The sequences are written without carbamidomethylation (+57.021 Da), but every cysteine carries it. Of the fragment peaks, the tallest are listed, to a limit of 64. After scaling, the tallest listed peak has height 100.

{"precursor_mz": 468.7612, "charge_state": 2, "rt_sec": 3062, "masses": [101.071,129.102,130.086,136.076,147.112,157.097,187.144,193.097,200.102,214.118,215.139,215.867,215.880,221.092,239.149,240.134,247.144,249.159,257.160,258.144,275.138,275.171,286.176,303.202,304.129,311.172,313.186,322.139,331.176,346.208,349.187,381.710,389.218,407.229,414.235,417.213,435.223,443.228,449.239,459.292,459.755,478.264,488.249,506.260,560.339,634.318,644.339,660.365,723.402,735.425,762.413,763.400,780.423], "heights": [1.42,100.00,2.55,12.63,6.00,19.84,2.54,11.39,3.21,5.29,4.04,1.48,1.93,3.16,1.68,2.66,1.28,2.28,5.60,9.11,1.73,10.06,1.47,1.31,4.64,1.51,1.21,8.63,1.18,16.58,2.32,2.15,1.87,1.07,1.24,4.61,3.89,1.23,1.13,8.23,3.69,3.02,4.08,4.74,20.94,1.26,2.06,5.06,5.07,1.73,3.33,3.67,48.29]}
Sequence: GVGYTLAQK, probability 0.99
PTMs: none | Molecular formula: C42H69N11O13 | Calculated monoisotopic mass: 935.5076 Da | Error: +0.2 ppm | Backbone bonds with an ion: 7 of 8 | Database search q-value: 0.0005 | Source protein: Aconitate hydratase B (acnB, B9L6J0) | Position in protein: 373-381 | Measured neutral mass: 935.508 Da | Order taken from the database: G1-V2
Annotation: 101.071 imm Q, 129.102 a2, 130.086 y1-NH3, 136.076 imm Y, 147.112 y1, 157.097 b2, 187.144 internal TL-CO, 193.097 internal GY-CO, 200.102 internal AQ, 214.118 b3, 215.139 internal TL, 221.092 internal GY, 257.160 y2-H2O, 258.144 y2-NH3, 275.171 y2, 286.176 internal TLA, 304.129 internal GYT-H2O, 313.186 internal LAQ, 322.139 internal GYT, 346.208 y3, 381.710 y7-H2O 2+, 414.235 internal TLAQ, 435.223 internal GYTL, 449.239 internal YTLA, 459.292 y4, 459.755 parent-H2O 2+, 560.339 y5, 644.339 b7-H2O, 723.402 y6, 762.413 y7-H2O, 763.400 y7-NH3, 780.423 y7

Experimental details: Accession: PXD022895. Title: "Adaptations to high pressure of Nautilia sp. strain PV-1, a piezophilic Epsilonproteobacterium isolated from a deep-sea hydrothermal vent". The sample was prepared from Nautilia sp. PV-1. Experimental condition: strain: PV-1; material: cells; genome: NZ_CP026530. Proteolysis: trypsin. Run on Q Exactive HF.